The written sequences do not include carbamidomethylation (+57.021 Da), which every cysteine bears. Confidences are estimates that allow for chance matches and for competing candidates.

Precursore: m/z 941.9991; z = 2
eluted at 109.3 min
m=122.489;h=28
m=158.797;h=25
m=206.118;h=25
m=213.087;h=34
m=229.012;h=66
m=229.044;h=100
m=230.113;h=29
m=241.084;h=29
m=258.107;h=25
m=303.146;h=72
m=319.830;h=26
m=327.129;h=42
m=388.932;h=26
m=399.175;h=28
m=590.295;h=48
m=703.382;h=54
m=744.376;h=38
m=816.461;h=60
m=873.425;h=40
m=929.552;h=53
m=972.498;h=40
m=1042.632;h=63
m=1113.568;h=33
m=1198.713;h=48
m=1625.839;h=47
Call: QEPDNTGVLLLLSSIHF
How sure: 0.99
Modified residues: none
Elemental formula: C85H135N21O27
Monoisotopic mass: 1881.9836 Da
Source protein: UDP-N-acetylglucosamine--peptide N-acetylglucosaminyltransferase 110 kDa subunit (OGT, O15294)
Residues: 50-66
Protein's organism: Homo sapiens
Precursor neutral mass: 1881.984 Da
Peptide ends: one end was not made by the enzyme
Residues the ladder does not order: Q1-E2, P3-T6, G7-V8, S13-I15, H16-F17
Fragment annotation: {"int. PD": 213.087, "a2": 230.113, "b2-NH3": 241.084, "b2": 258.107, "y2": 303.146, "int. PDN": 327.129, "y5": 590.295, "y6": 703.382, "y7": 816.461, "y8": 929.552, "y9": 1042.632, "y11": 1198.713}

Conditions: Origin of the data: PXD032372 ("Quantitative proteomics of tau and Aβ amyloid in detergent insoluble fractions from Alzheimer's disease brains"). In terms of species, the sample is from Homo sapiens. Experimental condition: material: frontal cortex; clinical group: Alzheimer's disease. Proteins were digested with trypsin. Instrument = Orbitrap Eclipse; fragmentation = HCD.